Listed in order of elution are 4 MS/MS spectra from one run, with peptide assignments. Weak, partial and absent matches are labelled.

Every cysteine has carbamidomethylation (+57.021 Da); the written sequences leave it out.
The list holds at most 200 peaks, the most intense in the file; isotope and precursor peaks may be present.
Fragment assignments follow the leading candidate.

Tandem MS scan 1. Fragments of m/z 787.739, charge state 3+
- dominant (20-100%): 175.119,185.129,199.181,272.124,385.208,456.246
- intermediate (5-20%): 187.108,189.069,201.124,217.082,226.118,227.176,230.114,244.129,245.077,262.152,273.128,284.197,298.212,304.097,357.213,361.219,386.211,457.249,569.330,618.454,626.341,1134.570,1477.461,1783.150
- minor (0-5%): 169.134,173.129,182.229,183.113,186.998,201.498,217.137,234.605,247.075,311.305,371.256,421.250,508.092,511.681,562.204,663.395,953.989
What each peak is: 175.119 (y1 +R), 262.152 (y2 +S), 361.219 (y3 +V), 1134.570 (y10), 272.124 (b2 +(carb)-DI), 385.208 (b3 +I), 456.246 (b4 +A), 569.330 (b5 +I), 244.129 (a2), 357.213 (a3), 173.129 (internal-LS-CO), 183.113 (internal-LS-H2O), 185.129 (internal-IA), 187.108 (internal-VS), 189.069 (internal-GM), 199.181 (internal-II-CO), 201.124 (internal-LS), 217.082 (internal-SE), 227.176 (internal-II), 245.077 (internal-DE), 247.075 (internal-MD), 284.197 (internal-ILG), 298.212 (internal-IIA), 304.097 (internal-GMD), 273.128 (b2 13C), 386.211 (b3 13C), 457.249 (b4 13C)
Best candidate: (carb)-DIIAILGMDELSESDKQVVSR (40%)
Precursor neutral mass: 2360.195 Da

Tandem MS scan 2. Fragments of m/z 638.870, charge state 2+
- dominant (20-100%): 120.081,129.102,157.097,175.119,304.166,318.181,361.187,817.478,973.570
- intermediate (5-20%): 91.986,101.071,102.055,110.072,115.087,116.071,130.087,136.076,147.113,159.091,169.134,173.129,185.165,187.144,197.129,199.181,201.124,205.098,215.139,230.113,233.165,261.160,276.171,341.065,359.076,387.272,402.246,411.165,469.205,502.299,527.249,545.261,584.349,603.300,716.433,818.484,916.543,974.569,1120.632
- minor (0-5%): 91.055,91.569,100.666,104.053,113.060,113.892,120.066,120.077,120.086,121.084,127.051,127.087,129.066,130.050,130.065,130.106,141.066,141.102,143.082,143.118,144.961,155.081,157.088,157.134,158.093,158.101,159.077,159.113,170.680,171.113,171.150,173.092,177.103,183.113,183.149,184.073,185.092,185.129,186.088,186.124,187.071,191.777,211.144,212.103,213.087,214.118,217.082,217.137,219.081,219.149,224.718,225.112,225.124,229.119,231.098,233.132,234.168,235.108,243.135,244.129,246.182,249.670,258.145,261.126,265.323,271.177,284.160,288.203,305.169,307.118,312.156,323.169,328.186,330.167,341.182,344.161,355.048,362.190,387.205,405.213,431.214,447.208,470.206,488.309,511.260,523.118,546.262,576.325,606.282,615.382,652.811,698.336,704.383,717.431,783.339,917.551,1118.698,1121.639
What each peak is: 175.119 (y1 +R), 288.203 (y2 +I), 387.272 (y3 +V), 502.299 (y4 +D), 615.382 (y5 +L), 716.433 (y6 +T), 817.478 (y7 +T), 916.543 (y8 +V), 973.570 (y9 +G), 1120.632 (y10 +F), 157.097 (b1 +(carb)-L), 304.166 (b2 +F), 361.187 (b3 +G), 158.093 (y1-NH3), 271.177 (y2-NH3), 129.102 (a1), 276.171 (a2), 173.129 (internal-VT-CO), 177.103 (internal-FG-CO), 183.113 (internal-VT-H2O), 187.144 (internal-TL-CO), 197.129 (internal-TL-H2O), 201.124 (internal-VT), 205.098 (internal-FG), 215.139 (internal-TL), 229.119 (internal-LD), 258.145 (internal-GVT), 312.156 (internal-TLD-H2O), 328.186 (internal-LDV), 330.167 (internal-TLD), 405.213 (internal-FGVT), 431.214 (internal-TTLD), 120.081 (imm(F)), 121.084 (imm(F) 13C), 158.101 (b1 13C), 305.169 (b2 13C), 362.190 (b3 13C), 717.431 (y6 13C), 818.484 (y7 13C), 917.551 (y8 13C), 974.569 (y9 13C), 1121.639 (y10 13C)
Best candidate: (carb)-LFGVTTLDVIR (90%)
Formula: C58H97N15O17
Bond coverage: 10 of 10
Organism: Vibrio anguillarum
Precursor neutral mass: 1275.725 Da

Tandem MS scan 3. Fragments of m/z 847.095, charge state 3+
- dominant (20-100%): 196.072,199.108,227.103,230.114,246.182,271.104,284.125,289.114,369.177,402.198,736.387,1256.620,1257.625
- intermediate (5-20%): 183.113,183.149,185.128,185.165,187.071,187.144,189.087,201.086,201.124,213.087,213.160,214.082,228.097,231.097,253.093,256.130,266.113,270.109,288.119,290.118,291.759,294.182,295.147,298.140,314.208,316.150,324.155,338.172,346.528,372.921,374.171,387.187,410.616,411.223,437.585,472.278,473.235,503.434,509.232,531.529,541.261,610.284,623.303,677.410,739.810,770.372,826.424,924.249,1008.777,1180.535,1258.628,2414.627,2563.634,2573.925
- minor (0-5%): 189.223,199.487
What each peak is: 246.182 (y2 +VK), 623.303 (y5 +FDD), 736.387 (y6 +L), 1256.620 (y10), 770.372 (y13++ +GPE), 289.114 (b3 +(carb)-STG), 402.198 (b4 +I), 473.235 (b5 +A), 214.082 (b2-H2O), 271.104 (b3-H2O), 266.113 (internal-GPE-H2O), 270.109 (internal-ADT-H2O), 284.125 (internal-GPE), 288.119 (internal-ADT), 298.140 (internal-DTV-H2O), 314.208 (internal-TVL), 316.150 (internal-DTV), 324.155 (internal-PEP), 374.171 (internal-PEF), 387.187 (internal-ADTV), 290.118 (b3 13C), 1257.625 (y10 13C), 1258.628 (y10 13C2)
Best candidate: (carb)-STGIADTVLVGPEPEFFLFDDVK (40%)
Precursor neutral mass: 2538.263 Da

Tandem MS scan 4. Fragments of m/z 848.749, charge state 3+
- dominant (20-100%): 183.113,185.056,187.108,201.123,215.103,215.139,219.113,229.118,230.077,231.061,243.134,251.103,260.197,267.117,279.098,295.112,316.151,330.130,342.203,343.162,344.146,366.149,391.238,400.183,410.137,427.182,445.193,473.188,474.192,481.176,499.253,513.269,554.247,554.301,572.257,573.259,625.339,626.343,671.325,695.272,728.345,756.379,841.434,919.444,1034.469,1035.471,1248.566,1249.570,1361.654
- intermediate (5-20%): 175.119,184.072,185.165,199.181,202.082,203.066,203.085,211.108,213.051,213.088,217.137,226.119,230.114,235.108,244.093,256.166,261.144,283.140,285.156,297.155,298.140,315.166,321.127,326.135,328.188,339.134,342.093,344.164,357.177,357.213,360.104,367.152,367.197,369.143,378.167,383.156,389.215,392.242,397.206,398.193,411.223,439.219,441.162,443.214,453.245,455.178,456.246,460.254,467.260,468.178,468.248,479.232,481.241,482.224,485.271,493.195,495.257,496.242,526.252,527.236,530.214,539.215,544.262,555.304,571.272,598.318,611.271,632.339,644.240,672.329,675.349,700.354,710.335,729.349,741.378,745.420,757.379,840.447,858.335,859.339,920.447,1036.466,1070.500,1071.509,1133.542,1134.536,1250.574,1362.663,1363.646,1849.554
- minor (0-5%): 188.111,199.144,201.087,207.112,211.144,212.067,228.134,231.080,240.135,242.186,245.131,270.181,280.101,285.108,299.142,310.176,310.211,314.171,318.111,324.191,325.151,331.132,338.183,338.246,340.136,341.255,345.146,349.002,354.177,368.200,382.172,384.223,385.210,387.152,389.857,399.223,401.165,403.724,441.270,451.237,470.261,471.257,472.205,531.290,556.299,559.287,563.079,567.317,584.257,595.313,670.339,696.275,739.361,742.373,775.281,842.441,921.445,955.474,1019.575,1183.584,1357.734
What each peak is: 260.197 (y2 +LK), 391.238 (y3 +M), 554.301 (y4 +Y), 625.339 (y5 +A), 756.379 (y6 +M), 919.444 (y7 +Y), 1034.469 (y8 +D), 1133.542 (y9 +V), 1248.566 (y10 +D), 1361.654 (y11 +I), 231.061 (b2 +N(deam)D), 344.146 (b3 +I), 473.188 (b4 +E), 572.257 (b5 +V), 671.325 (b6 +V), 728.345 (b7 +G), 841.434 (b8 +I), 955.474 (b9 +N), 1070.500 (b10 +D), 1183.584 (b11 +L), 242.186 (y2-H2O), 213.051 (b2-H2O), 326.135 (b3-H2O), 455.178 (b4-H2O), 554.247 (b5-H2O), 710.335 (b7-H2O), 203.066 (a2), 316.151 (a3), 445.193 (a4), 544.262 (a5), 700.354 (a7), 256.166 (internal-VVG), 270.181 (internal-VGI), 285.156 (internal-GIN), 310.176 (internal-EVV-H2O), 324.191 (internal-IEV-H2O), 328.188 (internal-EVV), 330.130 (internal-DVD), 342.203 (internal-IEV), 343.162 (internal-IND), 366.149 (internal-YMA), 378.167 (internal-VDY), 384.223 (internal-VGIN), 385.210 (internal-EVVG), 400.183 (internal-GIND), 410.137 (internal-DYM), 441.270 (internal-IEVV), 443.214 (internal-IDVD), 456.246 (internal-INDL), 479.232 (internal-AYML), 481.176 (internal-DYMA), 493.195 (internal-DVDY), 331.132 (internal-DVD 13C), 344.164 (internal-IND 13C), 345.146 (b3 13C), 367.152 (internal-YMA 13C), 392.242 (y3 13C), 474.192 (b4 13C), 555.304 (y4 13C), 573.259 (b5 13C), 626.343 (y5 13C), 672.329 (b6 13C), 729.349 (b7 13C), 757.379 (y6 13C), 842.441 (b8 13C), 920.447 (y7 13C), 921.445 (y7 13C2), 1035.471 (y8 13C), 1036.466 (y8 13C2), 1071.509 (b10 13C), 1249.570 (y10 13C), 1250.574 (y10 13C2), 1362.663 (y11 13C)
Best candidate: N(deam)DIEVVGINDLIDVDYMAYMLK (98%)
Formula: C113H178N24O38S2
Bond coverage: 19 of 21
Precursor neutral mass: 2543.225 Da

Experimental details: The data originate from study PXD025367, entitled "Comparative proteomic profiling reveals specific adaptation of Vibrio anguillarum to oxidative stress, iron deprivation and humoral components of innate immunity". Source species: Vibrio anguillarum. The study examines how the fish pathogen Vibrio anguillarum adapts its proteome to conditions mimicking vibriosis: growth phase, oxidative stress, iron limitation and exposure to salmon serum (complement). Cell pellets and secretomes were profiled by label-free proteomics. Digested with trypsin. Instrument: Q Exactive, HCD.